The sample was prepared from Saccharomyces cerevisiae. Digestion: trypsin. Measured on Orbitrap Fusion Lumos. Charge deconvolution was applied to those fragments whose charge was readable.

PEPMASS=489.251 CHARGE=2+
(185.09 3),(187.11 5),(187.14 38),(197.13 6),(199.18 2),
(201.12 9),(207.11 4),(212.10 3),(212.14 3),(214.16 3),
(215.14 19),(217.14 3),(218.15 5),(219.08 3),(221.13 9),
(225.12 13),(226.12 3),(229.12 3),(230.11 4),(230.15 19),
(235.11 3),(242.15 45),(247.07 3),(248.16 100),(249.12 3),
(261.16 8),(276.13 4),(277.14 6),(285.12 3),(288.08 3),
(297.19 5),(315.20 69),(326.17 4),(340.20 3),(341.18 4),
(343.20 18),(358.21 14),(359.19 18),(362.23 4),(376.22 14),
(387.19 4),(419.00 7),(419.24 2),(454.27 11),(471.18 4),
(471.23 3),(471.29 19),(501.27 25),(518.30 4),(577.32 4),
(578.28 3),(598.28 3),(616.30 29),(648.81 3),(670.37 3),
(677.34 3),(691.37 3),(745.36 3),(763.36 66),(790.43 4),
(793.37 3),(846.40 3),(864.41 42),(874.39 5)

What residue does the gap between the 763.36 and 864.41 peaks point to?
The gap is 101.05, which matches threonine (T), residue mass 101.05.

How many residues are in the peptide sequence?
Its length is 9 residues.

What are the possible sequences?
{"ITFDGEPAK": "very strong, 99%"}

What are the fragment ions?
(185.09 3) ?,(187.11 5) ?,(187.14 38) a2,(197.13 6) b2-H2O,(199.18 2) ?,
(201.12 9) y2-NH3,(207.11 4) ?,(212.10 3) ?,(212.14 3) ?,(214.16 3) ?,
(215.14 19) b2,(217.14 3) ?,(218.15 5) y2,(219.08 3) ?,(221.13 9) int(TF-CO),
(225.12 13) ?,(226.12 3) ?,(229.12 3) ?,(230.11 4) ?,(230.15 19) ?,
(235.11 3) ?,(242.15 45) ?,(247.07 3) ?,(248.16 100) ?,(249.12 3) int(TF),
(261.16 8) ?,(276.13 4) ?,(277.14 6) ?,(285.12 3) ?,(288.08 3) ?,
(297.19 5) y3-H2O,(315.20 69) y3,(326.17 4) ?,(340.20 3) ?,(341.18 4) ?,
(343.20 18) ?,(358.21 14) ?,(359.19 18) ?,(362.23 4) ?,(376.22 14) ?,
(387.19 4) ?,(419.00 7) ?,(419.24 2) ?,(454.27 11) ?,(471.18 4) ?,
(471.23 3) ?,(471.29 19) ?,(501.27 25) y5,(518.30 4) ?,(577.32 4) ?,
(578.28 3) ?,(598.28 3) y6-H2O,(616.30 29) y6,(648.81 3) ?,(670.37 3) ?,
(677.34 3) ?,(691.37 3) ?,(745.36 3) y7-H2O,(763.36 66) y7,(790.43 4) ?,
(793.37 3) ?,(846.40 3) y8-H2O,(864.41 42) y8,(874.39 5) ?